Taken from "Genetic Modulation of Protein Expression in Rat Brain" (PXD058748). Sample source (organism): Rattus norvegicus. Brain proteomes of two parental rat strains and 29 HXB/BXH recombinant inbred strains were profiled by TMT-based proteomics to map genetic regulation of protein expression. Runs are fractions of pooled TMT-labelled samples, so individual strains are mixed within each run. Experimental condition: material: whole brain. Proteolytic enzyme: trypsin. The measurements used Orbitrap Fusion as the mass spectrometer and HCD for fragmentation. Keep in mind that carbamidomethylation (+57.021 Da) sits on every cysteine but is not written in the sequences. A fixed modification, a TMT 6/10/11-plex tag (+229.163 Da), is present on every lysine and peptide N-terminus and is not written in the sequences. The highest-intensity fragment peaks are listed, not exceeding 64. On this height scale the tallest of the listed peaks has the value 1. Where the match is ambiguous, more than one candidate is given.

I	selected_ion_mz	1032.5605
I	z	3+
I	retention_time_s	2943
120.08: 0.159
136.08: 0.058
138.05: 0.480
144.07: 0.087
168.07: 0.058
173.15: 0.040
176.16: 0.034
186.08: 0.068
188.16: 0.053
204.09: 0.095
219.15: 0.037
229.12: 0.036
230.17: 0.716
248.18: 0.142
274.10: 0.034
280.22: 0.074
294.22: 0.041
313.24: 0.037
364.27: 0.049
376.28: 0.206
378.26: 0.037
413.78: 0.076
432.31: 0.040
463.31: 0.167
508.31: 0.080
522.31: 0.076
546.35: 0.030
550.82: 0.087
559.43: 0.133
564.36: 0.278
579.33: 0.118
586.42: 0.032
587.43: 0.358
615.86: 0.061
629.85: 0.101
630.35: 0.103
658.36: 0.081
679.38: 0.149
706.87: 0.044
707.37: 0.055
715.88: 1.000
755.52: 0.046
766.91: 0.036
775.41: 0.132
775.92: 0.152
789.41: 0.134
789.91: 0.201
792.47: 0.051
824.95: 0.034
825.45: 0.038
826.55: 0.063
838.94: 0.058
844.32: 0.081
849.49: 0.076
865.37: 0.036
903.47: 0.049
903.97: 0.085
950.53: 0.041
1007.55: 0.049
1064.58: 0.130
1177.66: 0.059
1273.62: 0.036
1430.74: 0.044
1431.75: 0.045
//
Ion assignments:
mz,ion
120.08,immonium F
229.12,int(VE)
230.17,cleaved tag
274.10,int(TGD)
294.22,b1^2+
376.28,y1
378.26,b3^2+
413.78,b4^2+
463.31,y2
522.31,b6^2+
546.35,y3-H2O
550.82,b7^2+
559.43,a1
564.36,y3
579.33,b8^2+
587.43,b1
629.85,b9^2+
630.35,b9^2+ isotope
658.36,b10^2+
679.38,y4
706.87,b11-H2O^2+
707.37,b11-H2O^2+ isotope
715.88,b11^2+
755.52,b3
789.41,b12^2+
789.91,b12^2+ isotope
792.47,y5
824.95,y14-NH3^2+
825.45,y14-NH3^2+ isotope
826.55,b4
838.94,b13^2+
849.49,y6
903.47,b14^2+
903.97,b14^2+ isotope
950.53,y7
1007.55,y8
1064.58,y9
1177.66,y10
1430.74,b11
1431.75,b11 isotope
Peptide: KPAAGCGGTGDFVELLGGTGLDTSK
Chance of being right: 0.99
Elemental formula: C126[13C]12H226N31[15N]3O43S
Theoretical neutral mass: 3094.6577 Da
Error: +0.6 ppm
Intensity explained: 73%
Cleavages seen: 22 of 24
From protein: Corticotropin-releasing factor-binding protein (Crhbp, P24388)
Residues the ladder does not order: P2-A3, G5-C6